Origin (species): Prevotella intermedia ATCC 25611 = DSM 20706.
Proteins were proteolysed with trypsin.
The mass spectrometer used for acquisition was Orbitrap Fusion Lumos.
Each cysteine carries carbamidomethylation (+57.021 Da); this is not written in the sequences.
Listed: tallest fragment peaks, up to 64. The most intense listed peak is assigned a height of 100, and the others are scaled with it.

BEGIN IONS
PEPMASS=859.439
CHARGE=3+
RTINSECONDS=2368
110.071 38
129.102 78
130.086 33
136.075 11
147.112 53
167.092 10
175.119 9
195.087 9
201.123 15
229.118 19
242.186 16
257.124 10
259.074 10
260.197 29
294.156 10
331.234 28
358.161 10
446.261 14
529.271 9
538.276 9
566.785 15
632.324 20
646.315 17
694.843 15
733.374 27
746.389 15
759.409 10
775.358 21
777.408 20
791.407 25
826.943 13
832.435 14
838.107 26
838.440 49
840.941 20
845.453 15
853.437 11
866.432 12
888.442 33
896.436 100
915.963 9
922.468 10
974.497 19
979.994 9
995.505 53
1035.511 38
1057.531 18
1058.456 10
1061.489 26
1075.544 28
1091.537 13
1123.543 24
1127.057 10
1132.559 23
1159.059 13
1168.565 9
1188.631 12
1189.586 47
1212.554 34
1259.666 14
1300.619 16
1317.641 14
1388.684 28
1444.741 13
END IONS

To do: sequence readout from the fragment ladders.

The precursor ion at m/z 859.439 carries charge 3+, so its neutral mass is 2575.295 Da.

y ladder from the C-terminus, baseline water + proton = 19.018:
y1 147.112: +128.094 = K
y2 260.197: +113.085 = L/I
y3 331.234: +71.037 = A
y4 446.261: +115.027 = D
y 632.324: +186.063 = maybe W, or A + D, or E + G; order not shown
y 733.374: +101.050 = T
y 896.436: +163.062 = Y
y 995.505: +99.069 = V
y 1132.559: +137.054 = H
y 1189.586: +57.027 = G
y 1317.641: +128.055 = Q
y 1388.684: +71.043 = A
From the last y ion to the intact peptide (MH+): 1187.62 = residues left unassigned

b series read N-terminus first; origin at a proton (1.007):
b2 242.186: +241.179 = maybe K + L/I; order not shown
b 746.389: +504.203 = residues left unassigned
b 845.453: +99.064 = V
b 974.497: +129.044 = E
b 1075.544: +101.047 = T
b 1188.631: +113.087 = L/I
b 1259.666: +71.035 = A
b 1444.741: +185.075 = maybe A + N, or G + Q; order not shown

Combined: [241.179 Da][504.203 Da]VETLAQGHVYT[186.063 Da]DALK. These steps give only the mass of each gap. L stands for leucine or isoleucine, which have the same mass.

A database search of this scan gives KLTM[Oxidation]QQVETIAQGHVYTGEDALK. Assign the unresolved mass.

- KL: calculated 241.179, observed 241.179
- TM[Oxidation]QQ: calculated 504.200, observed 504.203
- GE: calculated 186.064, observed 186.063
Its calculated mass is 2575.295 Da, and the precursor gives 2575.295.

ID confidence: very strong, 99%
Ions assigned: immonium H = 110.071, y1-H2O = 129.102, y1-NH3 = 130.086, immonium Y = 136.075, y1 = 147.112, int GH-CO = 167.092, int GH = 195.087, int VE-CO = 201.123, int VE = 229.118, b2 = 242.186, int QQ = 257.124, y2 = 260.197, int GHV = 294.156, y3 = 331.234, y4 = 446.261, b9-H2O^2+ = 529.271, b9^2+ = 538.276, y10^2+ = 566.785, y6 = 632.324, y13^2+ = 694.843, y7 = 733.374, b6 = 746.389, b14^2+ = 791.407, b15-NH3^2+ = 832.435, p-CH4SO^3+ = 838.107, p-CH4SO^3+ iso1 = 838.440, b15^2+ = 840.941, b7 = 845.453, p-H2O^3+ = 853.437, y16^2+ = 866.432, y8 = 896.436, y17^2+ = 915.963, b16^2+ = 922.468, b8 = 974.497, y18^2+ = 979.994, y9 = 995.505, y19-NH3^2+ = 1035.511, b9-H2O = 1057.531, b9 = 1075.544, b20^2+ = 1123.543, y10 = 1132.559, b21^2+ = 1159.059, b10 = 1188.631, y11 = 1189.586, b11 = 1259.666, y12-NH3 = 1300.619, y12 = 1317.641, y13 = 1388.684, b13 = 1444.741